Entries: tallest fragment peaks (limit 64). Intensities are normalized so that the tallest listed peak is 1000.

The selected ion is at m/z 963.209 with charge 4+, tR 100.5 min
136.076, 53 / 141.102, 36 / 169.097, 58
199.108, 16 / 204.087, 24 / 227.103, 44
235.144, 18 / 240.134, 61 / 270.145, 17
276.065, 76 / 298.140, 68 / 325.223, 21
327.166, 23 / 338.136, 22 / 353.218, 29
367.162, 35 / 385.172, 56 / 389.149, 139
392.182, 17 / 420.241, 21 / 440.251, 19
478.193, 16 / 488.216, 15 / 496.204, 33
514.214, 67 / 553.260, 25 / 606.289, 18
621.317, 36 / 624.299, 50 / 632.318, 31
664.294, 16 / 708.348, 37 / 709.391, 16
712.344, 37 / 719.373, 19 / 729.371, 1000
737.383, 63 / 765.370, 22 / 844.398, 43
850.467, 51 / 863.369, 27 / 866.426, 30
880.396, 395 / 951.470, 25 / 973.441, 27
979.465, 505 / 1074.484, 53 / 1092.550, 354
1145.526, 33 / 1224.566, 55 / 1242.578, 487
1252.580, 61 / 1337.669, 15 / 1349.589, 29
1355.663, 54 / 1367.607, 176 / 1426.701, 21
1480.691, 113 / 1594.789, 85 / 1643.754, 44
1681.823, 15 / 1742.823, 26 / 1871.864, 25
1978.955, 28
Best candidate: (tmtpro)-DSNSGDVLC(cam)DLYVEPEASPAALPATEDPPC(cam)LSR, 99%
Mods: a TMTpro tag on the N-terminus, carbamidomethylation on C9 and carbamidomethylation on C30
Intensity explained: 91%
Bonds covered: 24 of 32
Peak assignments:
m/z 136.076: immonium Y
m/z 141.102: internal PA-CO
m/z 169.097: internal PA
m/z 199.108: internal EP-CO
m/z 227.103: internal EP
m/z 240.134: internal PAA
m/z 270.145: internal PAT
m/z 276.065: internal C(cam)D
m/z 298.140: internal PEA
m/z 327.166: internal ASPA
m/z 353.218: internal PAAL
m/z 385.172: internal PEAS
m/z 389.149: internal LC(cam)D
m/z 392.182: internal DLY
m/z 420.241: b(1)
m/z 488.216: internal DVLC(cam)
m/z 514.214: internal PATED
m/z 553.260: internal PEASPA
m/z 621.317: b(3)
m/z 632.318: y(5)
m/z 708.348: b(4)
m/z 712.344: y(6)-NH3
m/z 729.371: y(6)
m/z 765.370: b(5)
m/z 844.398: y(7)
m/z 863.369: b(6)-NH3
m/z 880.396: b(6)
m/z 951.470: a(7)
m/z 973.441: y(8)
m/z 979.465: b(7)
m/z 1074.484: y(9)
m/z 1092.550: b(8)
m/z 1145.526: y(10)
m/z 1224.566: y(11)-H2O
m/z 1242.578: y(11)
m/z 1252.580: b(9)
m/z 1349.589: b(10)-H2O
m/z 1355.663: y(12)
m/z 1367.607: b(10)
m/z 1426.701: y(13)
m/z 1480.691: b(11)
m/z 1594.789: y(15)
m/z 1643.754: b(12)
m/z 1681.823: y(16)
m/z 1742.823: b(13)
m/z 1871.864: b(14)
m/z 1978.955: y(19)

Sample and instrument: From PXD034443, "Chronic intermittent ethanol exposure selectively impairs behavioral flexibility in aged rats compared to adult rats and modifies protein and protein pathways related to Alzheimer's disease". Sample source (organism): Rattus norvegicus. The protease here was trypsin. Instrument used: Q Exactive HF.